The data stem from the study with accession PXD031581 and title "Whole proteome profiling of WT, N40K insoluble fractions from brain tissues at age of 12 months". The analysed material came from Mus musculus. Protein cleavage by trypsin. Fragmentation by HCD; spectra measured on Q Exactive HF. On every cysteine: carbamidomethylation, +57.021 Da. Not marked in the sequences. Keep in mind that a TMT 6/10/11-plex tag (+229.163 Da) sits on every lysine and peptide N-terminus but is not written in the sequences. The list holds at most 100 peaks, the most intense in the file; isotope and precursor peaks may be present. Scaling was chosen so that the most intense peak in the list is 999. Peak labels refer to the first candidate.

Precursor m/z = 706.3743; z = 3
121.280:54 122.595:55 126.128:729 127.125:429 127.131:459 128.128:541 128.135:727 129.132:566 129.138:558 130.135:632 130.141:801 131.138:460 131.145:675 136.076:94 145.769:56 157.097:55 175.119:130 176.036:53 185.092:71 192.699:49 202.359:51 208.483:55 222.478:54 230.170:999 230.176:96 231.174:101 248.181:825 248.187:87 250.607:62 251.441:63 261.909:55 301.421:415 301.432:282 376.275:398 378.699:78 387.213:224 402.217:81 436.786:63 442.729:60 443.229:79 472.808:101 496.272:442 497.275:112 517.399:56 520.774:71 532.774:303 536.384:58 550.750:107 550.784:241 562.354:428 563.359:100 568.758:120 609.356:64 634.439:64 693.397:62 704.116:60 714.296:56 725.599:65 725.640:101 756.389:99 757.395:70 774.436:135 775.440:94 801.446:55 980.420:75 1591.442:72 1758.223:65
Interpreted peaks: y1 = 376.28 | y2 = 562.35 | y4 = 774.44 | b2 = 496.27 | b3 = 609.36 | b4 = 756.39 | b4^2 = 378.70 | b5^2 = 442.73 | intact tag = 230.17 | reporter ion = 126.13 | reporter ion = 127.13 | reporter ion = 127.13 | reporter ion = 128.13 | reporter ion = 128.14 | reporter ion = 129.13 | reporter ion = 129.14 | reporter ion = 130.14 | reporter ion = 130.14 | reporter ion = 131.14 | reporter ion = 131.15 | intact tag iso1 = 231.17 | b2 iso1 = 497.28 | y2 iso1 = 563.36 | b4 iso1 = 757.40 | y4 iso1 = 775.44
Suggested sequence: EHIM[+15.9949]QMLQSPDWK
Confidence: 0.90
PTMs: oxidation on M4; Precursor mass error: +7.5 ppm; Bond coverage: 7 of 12; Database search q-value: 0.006; Measured neutral mass: 2116.101 Da